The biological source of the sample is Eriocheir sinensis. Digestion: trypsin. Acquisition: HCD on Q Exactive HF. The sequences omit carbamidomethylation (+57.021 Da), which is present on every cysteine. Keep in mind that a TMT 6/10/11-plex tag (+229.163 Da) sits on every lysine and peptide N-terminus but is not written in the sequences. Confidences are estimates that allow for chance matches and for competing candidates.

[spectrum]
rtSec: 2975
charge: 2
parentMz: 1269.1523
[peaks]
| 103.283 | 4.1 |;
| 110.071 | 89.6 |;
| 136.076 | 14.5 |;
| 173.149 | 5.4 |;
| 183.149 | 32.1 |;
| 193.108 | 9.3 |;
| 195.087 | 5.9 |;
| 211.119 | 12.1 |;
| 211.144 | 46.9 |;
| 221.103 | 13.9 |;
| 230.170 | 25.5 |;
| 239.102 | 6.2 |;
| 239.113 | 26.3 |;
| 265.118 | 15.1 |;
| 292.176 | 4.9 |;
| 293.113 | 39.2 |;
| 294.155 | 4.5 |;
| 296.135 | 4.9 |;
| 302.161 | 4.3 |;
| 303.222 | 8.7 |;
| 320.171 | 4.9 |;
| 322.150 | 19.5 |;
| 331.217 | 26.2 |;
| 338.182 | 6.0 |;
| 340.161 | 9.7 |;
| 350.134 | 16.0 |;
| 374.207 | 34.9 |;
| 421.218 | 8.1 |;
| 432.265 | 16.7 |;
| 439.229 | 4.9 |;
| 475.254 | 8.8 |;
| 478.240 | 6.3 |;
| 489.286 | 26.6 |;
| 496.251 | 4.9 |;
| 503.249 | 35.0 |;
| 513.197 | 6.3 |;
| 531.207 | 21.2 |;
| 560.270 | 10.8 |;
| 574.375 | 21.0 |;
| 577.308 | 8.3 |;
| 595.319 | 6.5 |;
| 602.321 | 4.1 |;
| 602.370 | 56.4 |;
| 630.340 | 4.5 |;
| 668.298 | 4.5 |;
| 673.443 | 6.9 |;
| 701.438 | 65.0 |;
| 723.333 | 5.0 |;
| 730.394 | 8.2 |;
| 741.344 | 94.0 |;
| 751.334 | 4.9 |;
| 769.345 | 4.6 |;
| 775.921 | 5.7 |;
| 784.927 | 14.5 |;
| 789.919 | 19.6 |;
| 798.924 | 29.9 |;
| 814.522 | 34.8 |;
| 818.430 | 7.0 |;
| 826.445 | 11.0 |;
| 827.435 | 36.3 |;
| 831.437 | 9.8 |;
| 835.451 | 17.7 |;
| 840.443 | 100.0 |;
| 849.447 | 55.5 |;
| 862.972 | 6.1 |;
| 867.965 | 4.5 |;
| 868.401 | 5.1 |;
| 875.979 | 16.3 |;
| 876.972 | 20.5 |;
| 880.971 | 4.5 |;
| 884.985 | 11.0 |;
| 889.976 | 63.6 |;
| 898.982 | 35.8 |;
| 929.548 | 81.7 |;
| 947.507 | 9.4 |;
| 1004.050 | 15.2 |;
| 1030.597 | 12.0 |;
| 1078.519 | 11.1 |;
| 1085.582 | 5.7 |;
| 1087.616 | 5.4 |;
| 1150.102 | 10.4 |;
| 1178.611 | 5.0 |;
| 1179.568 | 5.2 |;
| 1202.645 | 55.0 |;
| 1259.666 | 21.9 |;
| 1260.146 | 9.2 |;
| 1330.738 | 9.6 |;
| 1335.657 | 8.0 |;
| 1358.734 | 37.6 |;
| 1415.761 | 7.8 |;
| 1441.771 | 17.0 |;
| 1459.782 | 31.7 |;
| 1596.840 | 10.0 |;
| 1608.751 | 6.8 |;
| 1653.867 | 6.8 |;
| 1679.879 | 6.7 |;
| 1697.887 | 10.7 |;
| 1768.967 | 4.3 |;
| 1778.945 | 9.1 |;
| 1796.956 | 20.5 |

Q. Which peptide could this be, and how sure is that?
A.
1. TTGIVLDTGDGVTHTVPIYEGY: almost certain

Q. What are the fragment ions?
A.
* 110.07 = imm. H
* 136.08 = imm. Y
* 183.15 = int(PI-CO)
* 211.12 = int(TH-CO)
* 211.14 = int(PI)
* 221.10 = int(TH-H2O)
* 230.17 = cleaved tag
* 239.10 = y2+
* 239.11 = int(TH)
* 265.12 = int(YE-CO)
* 293.11 = int(YE)
* 303.22 = a1+
* 320.17 = int(VTH-H2O)
* 322.15 = int(THT-H2O)
* 331.22 = b1+
* 338.18 = int(VTH)
* 340.16 = int(THT)
* 350.13 = y3-H2O+
* 374.21 = int(PIY)
* 432.27 = b2+
* 439.23 = int(VTHT)
* 489.29 = b3+
* 503.25 = int(PIYE)
* 513.20 = y4-H2O+
* 531.21 = y4+
* 560.27 = int(PIYEG)
* 574.38 = a4+
* 602.37 = b4+
* 673.44 = a5+
* 701.44 = b5+
* 723.33 = y6-H2O+
* 741.34 = y6+
* 789.92 = b14-H2O++
* 798.92 = b14++
* 814.52 = b6+
* 840.44 = b15-H2O++
* 849.45 = b15++
* 889.98 = b16-H2O++
* 898.98 = b16++
* 929.55 = b7+
* 947.51 = b17++
* 1004.05 = b18++
* 1030.60 = b8+
* 1078.52 = y9+
* 1085.58 = b19++
* 1087.62 = b9+
* 1150.10 = b20++
* 1178.61 = b21++
* 1179.57 = y10+
* 1202.65 = b10+
* 1259.67 = b11+
* 1260.15 = precursor-H2O++
* 1330.74 = a12+
* 1335.66 = y12+
* 1358.73 = b12+
* 1441.77 = b13-H2O+
* 1459.78 = b13+
* 1596.84 = b14+
* 1608.75 = y15+
* 1679.88 = b15-H2O+
* 1697.89 = b15+
* 1768.97 = a16+
* 1778.95 = b16-H2O+
* 1796.96 = b16+